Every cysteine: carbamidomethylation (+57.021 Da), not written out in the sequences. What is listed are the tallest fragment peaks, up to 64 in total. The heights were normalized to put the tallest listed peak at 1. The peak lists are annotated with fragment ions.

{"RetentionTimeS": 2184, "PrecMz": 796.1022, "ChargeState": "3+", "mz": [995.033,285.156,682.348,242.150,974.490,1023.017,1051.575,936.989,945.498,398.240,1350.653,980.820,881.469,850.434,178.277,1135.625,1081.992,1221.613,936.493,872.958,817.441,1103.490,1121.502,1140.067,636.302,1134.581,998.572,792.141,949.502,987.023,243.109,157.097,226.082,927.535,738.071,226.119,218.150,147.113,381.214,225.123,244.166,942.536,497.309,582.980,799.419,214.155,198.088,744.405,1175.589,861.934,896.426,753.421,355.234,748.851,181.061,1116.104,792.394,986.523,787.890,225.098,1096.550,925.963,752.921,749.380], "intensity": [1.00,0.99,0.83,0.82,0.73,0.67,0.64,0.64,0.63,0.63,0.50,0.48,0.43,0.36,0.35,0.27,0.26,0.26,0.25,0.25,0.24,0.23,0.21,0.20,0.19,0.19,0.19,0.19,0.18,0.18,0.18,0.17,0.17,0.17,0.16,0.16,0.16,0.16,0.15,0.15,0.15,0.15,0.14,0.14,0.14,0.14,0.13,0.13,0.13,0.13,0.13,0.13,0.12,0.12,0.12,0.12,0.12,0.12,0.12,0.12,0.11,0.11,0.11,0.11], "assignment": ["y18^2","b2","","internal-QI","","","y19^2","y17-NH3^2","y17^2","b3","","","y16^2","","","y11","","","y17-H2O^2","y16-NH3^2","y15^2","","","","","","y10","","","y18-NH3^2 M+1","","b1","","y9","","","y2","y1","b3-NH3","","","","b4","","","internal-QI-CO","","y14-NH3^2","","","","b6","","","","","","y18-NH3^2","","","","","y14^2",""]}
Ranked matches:
1) [+43.0058]-LQIVQQEQQLHASNRPALAAK (0.85)
PTMs: carbamylation on the N-terminus
Formula: C102H172N34O32
Calculated mass: 2385.2877 Da
Precursor mass error: -1.2 ppm
Bonds covered: 12 of 20
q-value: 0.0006
Protein: mRNA-decapping enzyme 1B (DCP1B, Q8IZD4)
Protein's organism: Homo sapiens

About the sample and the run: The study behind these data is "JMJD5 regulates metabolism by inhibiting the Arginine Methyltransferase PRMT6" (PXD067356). Species listed for the study: Homo sapiens and Mus musculus. Experimental condition: genotype: JMJD5 catalytically dead mutant. Digestion protease: trypsin. Fragmentation was carried out by HCD, with Orbitrap Fusion Lumos as the instrument.